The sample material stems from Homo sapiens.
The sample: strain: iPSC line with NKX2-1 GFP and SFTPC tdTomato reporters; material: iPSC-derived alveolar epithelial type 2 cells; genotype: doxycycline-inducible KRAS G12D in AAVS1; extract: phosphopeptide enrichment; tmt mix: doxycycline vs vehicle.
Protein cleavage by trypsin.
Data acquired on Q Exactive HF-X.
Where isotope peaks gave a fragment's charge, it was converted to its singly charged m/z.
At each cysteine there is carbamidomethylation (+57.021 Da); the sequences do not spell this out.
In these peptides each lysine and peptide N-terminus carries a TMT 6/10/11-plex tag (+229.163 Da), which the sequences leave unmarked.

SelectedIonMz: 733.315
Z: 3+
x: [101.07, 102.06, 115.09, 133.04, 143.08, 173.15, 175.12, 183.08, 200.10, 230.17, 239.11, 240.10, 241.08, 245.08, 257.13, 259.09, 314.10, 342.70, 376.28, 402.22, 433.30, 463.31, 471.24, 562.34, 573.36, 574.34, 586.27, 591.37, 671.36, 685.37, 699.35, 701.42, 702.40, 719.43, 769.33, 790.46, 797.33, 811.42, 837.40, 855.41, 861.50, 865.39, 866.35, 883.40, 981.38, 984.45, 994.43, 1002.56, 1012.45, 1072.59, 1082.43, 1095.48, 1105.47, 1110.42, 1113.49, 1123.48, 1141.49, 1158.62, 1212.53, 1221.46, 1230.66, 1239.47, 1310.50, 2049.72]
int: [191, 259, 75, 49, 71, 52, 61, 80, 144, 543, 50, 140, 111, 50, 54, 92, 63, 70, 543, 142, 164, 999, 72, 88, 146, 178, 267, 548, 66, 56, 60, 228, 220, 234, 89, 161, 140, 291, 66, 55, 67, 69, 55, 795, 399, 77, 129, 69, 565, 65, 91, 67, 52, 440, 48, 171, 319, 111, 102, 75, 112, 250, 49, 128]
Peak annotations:
- 376.28: y(1) +K
- 463.31: y(2) +S
- 591.37: y(3) +Q
- 719.43: y(4) +Q
- 790.46: y(5) +A
- 861.50: y(6) +A
- 402.22: b(2) +GD
- 797.33: b(5) +S(+79.97)DI
- 573.36: y(3)-H2O
- 574.34: y(3)-NH3
- 701.42: y(4)-H2O
- 702.40: y(4)-NH3
- 471.24: b(3)-H3PO4
- 586.27: b(4)-H3PO4
- 699.35: b(5)-H3PO4
- 866.35: b(6)-H3PO4
- 981.38: b(7)-H3PO4
- 1110.42: b(8)-H3PO4
- 1239.47: b(9)-H3PO4
- 1310.50: b(10)-H3PO4
- 769.33: a(5)
- 115.09: AA-CO internal
- 143.08: AA internal
- 200.10: AQ internal
- 241.08: EE-H2O internal
- 245.08: DE internal
- 257.13: QQ internal
- 259.09: EE internal
- 101.07: Imm-Q
- 102.06: Imm-E
- 230.17: whole tag
Call: GDS(+79.97)DIS(+79.97)DEEAAQQSK (prob. 0.99)
Modifications: phosphorylation on S3 and phosphorylation on S6
Elemental formula: C77[13C]8H140N20[15N]2O41P2
Bond coverage: 8 of 14
Protein match: Zinc finger CCCH domain-containing protein 13 (ZC3H13, Q5T200)
Protein's organism: Homo sapiens
Observed mass: 2196.923 Da
Residues whose order the peaks leave open: G1-D2, S3-I5, S6-E9